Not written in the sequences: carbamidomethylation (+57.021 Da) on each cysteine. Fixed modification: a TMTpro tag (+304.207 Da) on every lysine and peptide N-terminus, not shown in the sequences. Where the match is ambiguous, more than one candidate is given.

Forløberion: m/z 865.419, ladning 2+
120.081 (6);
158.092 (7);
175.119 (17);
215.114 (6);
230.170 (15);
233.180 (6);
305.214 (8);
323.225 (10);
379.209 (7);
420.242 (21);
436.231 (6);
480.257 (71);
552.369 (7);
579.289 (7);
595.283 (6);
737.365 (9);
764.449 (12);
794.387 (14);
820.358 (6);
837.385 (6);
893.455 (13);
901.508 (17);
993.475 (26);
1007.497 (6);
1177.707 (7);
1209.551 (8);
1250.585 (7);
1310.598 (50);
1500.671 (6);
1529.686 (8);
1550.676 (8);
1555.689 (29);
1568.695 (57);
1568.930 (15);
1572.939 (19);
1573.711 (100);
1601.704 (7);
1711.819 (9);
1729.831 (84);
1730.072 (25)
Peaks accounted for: 175.119 = y1+ +R; 379.209 = y3+ +FG; 480.257 = y4+ +T; 595.283 = y5+ +D; 837.385 = y7+ +NQ; 993.475 = y9+ +GV; 1209.551 = y11+ +SE; 1310.598 = y12+ +T; 420.242 = b1+ +D; 737.365 = b4+ +TSE; 794.387 = b5+ +G; 893.455 = b6+ +V; 1007.497 = b7+ +N; 1250.585 = b9+ +QD; 158.092 = y1-NH3+; 215.114 = y2-NH3+; 820.358 = y7-NH3+; 1729.831 = precursor+; 120.081 = F immonium; 305.214 = whole tag
Assignment: DTSEGVNQDTFGR 99%
Elemental formula: C65[13C]7H113N19[15N]2O28
Monoisotopic mass: 1728.8239 Da
Explained intensity: 50%
Backbone bonds with an ion: 10 of 12
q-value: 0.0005
Protein match: Collagen alpha-3(VI) chain (COL6A3, P12111)
Position in protein: 2408-2420
Species: Homo sapiens
Cleavage: one end was not made by the enzyme
Order not shown by the fragments: S3-E4, F11-G12

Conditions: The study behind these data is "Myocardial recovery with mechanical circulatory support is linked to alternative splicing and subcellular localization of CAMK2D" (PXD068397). Species: Homo sapiens. Protein digestion was performed with trypsin. For these measurements the instrument was Q Exactive HF-X. Fragments with a clear isotope pattern were recalculated as singly charged ions.